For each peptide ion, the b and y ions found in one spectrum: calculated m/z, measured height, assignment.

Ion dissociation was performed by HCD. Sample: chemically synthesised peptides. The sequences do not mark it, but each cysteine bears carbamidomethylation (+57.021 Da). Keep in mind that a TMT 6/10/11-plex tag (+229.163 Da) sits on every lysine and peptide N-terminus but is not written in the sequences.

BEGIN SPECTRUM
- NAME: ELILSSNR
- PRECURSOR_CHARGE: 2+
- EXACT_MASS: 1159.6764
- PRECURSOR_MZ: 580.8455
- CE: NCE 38
m/z  I(rel)  Ion
175.119  0.720  y1
289.162  0.070  y2
359.213  0.700  b1
376.194  0.080  y3
463.226  0.170  y4
472.297  0.780  b2
576.310  0.290  y5
585.381  1.000  b3
689.394  0.230  y6
698.465  0.450  b4
785.497  0.230  b5
802.478  0.360  y7
872.529  0.060  b6
END SPECTRUM

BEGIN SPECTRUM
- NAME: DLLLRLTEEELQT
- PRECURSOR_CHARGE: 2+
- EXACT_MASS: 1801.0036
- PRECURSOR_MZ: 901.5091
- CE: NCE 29
m/z  I(rel)  Ion
248.124  0.100  y2
345.197  0.130  b1
361.208  0.030  y3
458.281  0.040  b2
527.845  0.020  b7^2
571.365  0.040  b3
592.366  0.070  b8^2
656.887  0.120  b9^2
684.449  0.030  b4
721.409  0.370  b10^2
777.951  0.370  b11^2
840.550  0.020  b5
841.980  1.000  b12^2
953.635  0.010  b6
1054.682  0.010  b7
1118.569  0.010  y9
1183.725  0.020  b8
1231.653  0.020  y10
1312.767  0.020  b9
1344.737  0.010  y11
1441.810  0.050  b10
1457.821  0.040  y12
1554.894  0.060  b11
END SPECTRUM

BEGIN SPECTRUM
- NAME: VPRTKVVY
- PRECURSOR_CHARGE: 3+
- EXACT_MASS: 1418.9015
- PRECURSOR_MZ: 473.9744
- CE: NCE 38
m/z  I(rel)  Ion
182.081  0.304  y1
281.150  0.217  y2
291.700  0.217  b3^2
329.239  1.000  b1
342.224  0.065  b4^2
426.291  0.043  b2
520.853  0.065  b5^2
546.342  0.761  y7^2
570.387  0.109  b6^2
619.921  0.065  b7^2
683.440  0.087  b4
737.476  0.087  y4
838.524  0.109  y5
1091.677  0.065  y7
END SPECTRUM

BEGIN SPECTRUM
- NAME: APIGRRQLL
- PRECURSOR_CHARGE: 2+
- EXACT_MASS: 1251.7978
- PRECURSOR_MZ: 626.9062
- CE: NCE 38
m/z  I(rel)  Ion
132.102  0.040  y1
245.186  0.030  y2
301.207  1.000  b1
362.737  0.050  b5^2
373.245  0.020  y3
398.260  0.060  b2
440.788  0.270  b6^2
476.806  0.230  y8^2
504.817  0.190  b7^2
511.344  0.140  b3
529.346  0.240  y4
561.359  0.240  b8^2
568.366  0.090  b4
685.447  0.040  y5
724.467  0.090  b5
742.468  0.050  y6
952.605  0.270  y8
END SPECTRUM

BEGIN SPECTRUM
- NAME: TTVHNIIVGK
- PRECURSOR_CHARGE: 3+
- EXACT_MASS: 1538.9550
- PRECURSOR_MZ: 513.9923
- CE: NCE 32
m/z  I(rel)  Ion
334.700  0.260  b4^2
376.276  0.040  y1
391.722  1.000  b5^2
432.266  0.010  b2
433.297  0.290  y2
448.264  0.450  b6^2
504.806  0.100  b7^2
531.334  0.140  b3
532.366  0.470  y3
554.340  0.020  b8^2
645.450  0.300  y4
668.393  0.060  b4
758.534  0.060  y5
782.436  0.020  b5
872.577  0.020  y6
END SPECTRUM

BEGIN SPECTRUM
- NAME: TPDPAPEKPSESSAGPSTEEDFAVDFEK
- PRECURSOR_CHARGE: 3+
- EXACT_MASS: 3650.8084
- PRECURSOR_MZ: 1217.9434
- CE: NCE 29
m/z  I(rel)  Ion
331.218  0.320  b1
376.276  0.180  y1
505.318  0.040  y2
543.298  1.000  b3
647.874  0.120  b8^2
652.387  0.290  y3
711.387  0.090  b5
767.414  0.160  y4
804.438  0.040  b11^2
847.954  0.030  b12^2
866.482  0.080  y5
871.920  0.010  y13^2
891.470  0.040  b13^2
926.988  0.060  b14^2
937.519  0.120  y6
955.499  0.070  b15^2
1047.541  0.020  b17^2
1084.588  0.190  y7
1098.065  0.020  b18^2
1162.587  0.040  b19^2
1179.545  0.020  y20^2
1199.615  0.070  y8
1284.621  0.060  b21^2
1294.741  0.040  b8
1328.657  0.050  y9
1358.174  0.040  y21^2
1393.674  0.020  b23^2
1457.700  0.030  y10
1471.221  0.050  y23^2
1500.722  0.050  b25^2
1555.266  0.220  y25^2
1645.779  0.020  y12
1661.306  0.050  y27^2
1742.832  0.040  y13
1799.854  0.050  y14
END SPECTRUM